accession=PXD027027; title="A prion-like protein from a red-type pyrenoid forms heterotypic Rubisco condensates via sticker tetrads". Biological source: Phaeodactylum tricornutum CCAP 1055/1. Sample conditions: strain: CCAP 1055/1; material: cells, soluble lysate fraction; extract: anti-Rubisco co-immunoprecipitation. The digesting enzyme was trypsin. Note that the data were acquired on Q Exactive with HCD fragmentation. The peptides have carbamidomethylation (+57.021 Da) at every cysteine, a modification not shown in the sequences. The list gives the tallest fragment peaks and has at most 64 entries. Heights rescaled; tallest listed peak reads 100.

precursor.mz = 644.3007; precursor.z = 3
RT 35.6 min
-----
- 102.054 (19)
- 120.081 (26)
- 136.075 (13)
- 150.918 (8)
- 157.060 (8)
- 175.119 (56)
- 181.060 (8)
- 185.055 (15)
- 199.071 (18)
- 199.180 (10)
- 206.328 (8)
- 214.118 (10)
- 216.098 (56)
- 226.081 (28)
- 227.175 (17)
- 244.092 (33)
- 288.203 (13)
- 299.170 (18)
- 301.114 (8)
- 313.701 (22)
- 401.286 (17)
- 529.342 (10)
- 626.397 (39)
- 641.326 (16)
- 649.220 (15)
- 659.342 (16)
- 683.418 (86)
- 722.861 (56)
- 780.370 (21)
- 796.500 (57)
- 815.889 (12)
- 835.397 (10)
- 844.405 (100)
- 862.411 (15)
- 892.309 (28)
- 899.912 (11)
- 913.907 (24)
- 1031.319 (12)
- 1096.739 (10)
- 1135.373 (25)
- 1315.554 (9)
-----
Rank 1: NEGADYFNSDIGPQILR with a sodium ion in place of a proton (+21.982 Da) (unlocalised)
How sure: strong, 90%
Interpreted peaks:
- y1, 175.119
- y2, 288.203
- y3, 401.286
- y4, 529.342
- y5, 626.397
- y5(2+), 313.701
- y6, 683.418
- y7, 796.500
- y11(2+), 641.326
- y12(2+), 722.861
- y13(2+), 780.370
- y14(2+), 815.889
- y15(2+), 844.405
- b2, 244.092
- b3, 301.114
- y15-18(2+), 835.397
- y16-18(2+), 899.912
- b2-18, 226.081
- a2, 216.098
- internal-IL-28, 199.180
- internal-IL, 227.175
- E immonium, 102.054
- F immonium, 120.081
- Y immonium, 136.075